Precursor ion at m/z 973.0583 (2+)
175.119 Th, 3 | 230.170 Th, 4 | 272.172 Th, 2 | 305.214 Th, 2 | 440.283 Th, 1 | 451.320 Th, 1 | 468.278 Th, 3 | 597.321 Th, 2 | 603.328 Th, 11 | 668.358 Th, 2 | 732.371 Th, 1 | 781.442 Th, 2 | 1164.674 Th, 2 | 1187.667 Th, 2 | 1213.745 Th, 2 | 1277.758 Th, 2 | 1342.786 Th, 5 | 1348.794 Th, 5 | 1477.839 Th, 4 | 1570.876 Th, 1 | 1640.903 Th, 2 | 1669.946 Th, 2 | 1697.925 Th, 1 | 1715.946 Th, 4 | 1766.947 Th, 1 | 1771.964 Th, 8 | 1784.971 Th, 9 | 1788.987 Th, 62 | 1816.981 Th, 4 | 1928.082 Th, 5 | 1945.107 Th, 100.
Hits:
1) (+304.21)-YEALK(+304.21)EPMVTR 0.99
Molecular formula: C75[13C]14H147N17[15N]4O24S
Theoretical neutral mass: 1944.1000 Da
Error: +1.1 ppm
Bonds covered: 9 of 10
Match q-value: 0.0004
Fragment assignments:
mz,ion
175.119,y(1)
603.328,y(5)
732.371,y(6)
1164.674,y(7)
1277.758,y(8)
1348.794,y(9)
1477.839,y(10)
468.278,b(1)
597.321,b(2)
668.358,b(3)
781.442,b(4)
1213.745,b(5)
1342.786,b(6)
1570.876,b(8)
1669.946,b(9)
440.283,a(1)
1945.107,precursor
305.214,intact tag

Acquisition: The biological source of the sample is Python bivittatus. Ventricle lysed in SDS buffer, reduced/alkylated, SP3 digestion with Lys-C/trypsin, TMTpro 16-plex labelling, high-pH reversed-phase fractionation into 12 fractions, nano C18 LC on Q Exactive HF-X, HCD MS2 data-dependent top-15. Sample details: material: heart ventricle tissue; mixed: pooled feeding timepoints (TMT multiplex). enzyme=trypsin. Run on Q Exactive HF-X. The peak lists were processed by MaxQuant, which moves fragments of known charge to their 1+ m/z.